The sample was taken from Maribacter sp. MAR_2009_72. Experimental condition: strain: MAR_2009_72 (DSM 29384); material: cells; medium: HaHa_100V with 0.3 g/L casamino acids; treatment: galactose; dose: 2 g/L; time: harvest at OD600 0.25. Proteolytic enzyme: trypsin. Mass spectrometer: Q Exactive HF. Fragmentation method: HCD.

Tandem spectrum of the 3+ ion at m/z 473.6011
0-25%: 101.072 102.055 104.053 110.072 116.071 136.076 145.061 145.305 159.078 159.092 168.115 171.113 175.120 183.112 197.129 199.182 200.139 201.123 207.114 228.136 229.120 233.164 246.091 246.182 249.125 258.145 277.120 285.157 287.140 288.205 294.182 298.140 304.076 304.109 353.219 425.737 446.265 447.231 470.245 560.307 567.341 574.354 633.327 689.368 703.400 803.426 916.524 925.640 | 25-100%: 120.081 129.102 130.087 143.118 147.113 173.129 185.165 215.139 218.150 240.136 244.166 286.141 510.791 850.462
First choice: DGILGIFEKLDAK
Posterior probability: 0.99
Chemical formula: C65H107N15O20; Precursor error: -0.1 ppm; Explained intensity: 46%; Backbone bonds with an ion: 8 of 12; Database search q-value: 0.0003; Precursor neutral mass: 1417.781 Da
Assignments:
ion	m/z
y1	147.113
y2	218.150
y4	446.265
y5	574.354
y6	703.400
y7	850.462
y7^2+	425.737
y9^2+	510.791
y10^2+	567.341
b3	286.141
y1-H2O	129.102
y1-NH3	130.087
y2-H2O	200.139
y2-NH3	201.123
a2	145.061
a3	258.145
immonium E	102.055
immonium F	120.081